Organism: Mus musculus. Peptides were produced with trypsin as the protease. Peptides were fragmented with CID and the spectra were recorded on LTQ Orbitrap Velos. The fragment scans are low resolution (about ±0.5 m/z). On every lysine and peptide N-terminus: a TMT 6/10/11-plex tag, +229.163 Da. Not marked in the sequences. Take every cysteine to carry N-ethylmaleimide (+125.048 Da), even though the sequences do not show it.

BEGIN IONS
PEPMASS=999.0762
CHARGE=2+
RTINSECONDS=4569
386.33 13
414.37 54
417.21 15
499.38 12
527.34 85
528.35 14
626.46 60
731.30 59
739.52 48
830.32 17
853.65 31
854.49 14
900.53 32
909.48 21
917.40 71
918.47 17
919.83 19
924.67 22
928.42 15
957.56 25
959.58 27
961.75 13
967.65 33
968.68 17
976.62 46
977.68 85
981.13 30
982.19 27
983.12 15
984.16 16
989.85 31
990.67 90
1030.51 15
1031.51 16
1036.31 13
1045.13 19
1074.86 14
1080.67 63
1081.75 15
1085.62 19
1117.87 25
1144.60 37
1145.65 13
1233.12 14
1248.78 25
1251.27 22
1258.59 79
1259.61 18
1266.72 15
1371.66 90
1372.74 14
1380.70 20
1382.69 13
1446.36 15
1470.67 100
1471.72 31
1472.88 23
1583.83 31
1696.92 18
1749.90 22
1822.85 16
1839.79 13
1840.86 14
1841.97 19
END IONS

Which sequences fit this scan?
ALIVLNNLSVNAENQR - 0.99

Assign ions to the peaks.
417.21 -> y3 | 731.30 -> y6 | 830.32 -> y7 | 917.40 -> y8 | 1030.51 -> y9 | 1144.60 -> y10 | 1258.59 -> y11 | 1371.66 -> y12 | 1470.67 -> y13 | 1583.83 -> y14 | 1696.92 -> y15 | 414.37 -> b2 | 527.34 -> b3 | 626.46 -> b4 | 739.52 -> b5 | 853.65 -> b6 | 967.65 -> b7 | 1080.67 -> b8 | 1266.72 -> b10 | 1380.70 -> b11 | 1822.85 -> b15 | 1248.78 -> b10-H2O | 386.33 -> a2 | 499.38 -> a3 | 989.85 -> parent-H2O++ | 528.35 -> b3 iso1 | 854.49 -> b6 iso1 | 918.47 -> y8 iso1 | 968.68 -> b7 iso1 | 1081.75 -> b8 iso1 | 1145.65 -> y10 iso1 | 1259.61 -> y11 iso1 | 1372.74 -> y12 iso1 | 1471.72 -> y13 iso1

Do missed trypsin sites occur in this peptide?
Missed cleavages: none.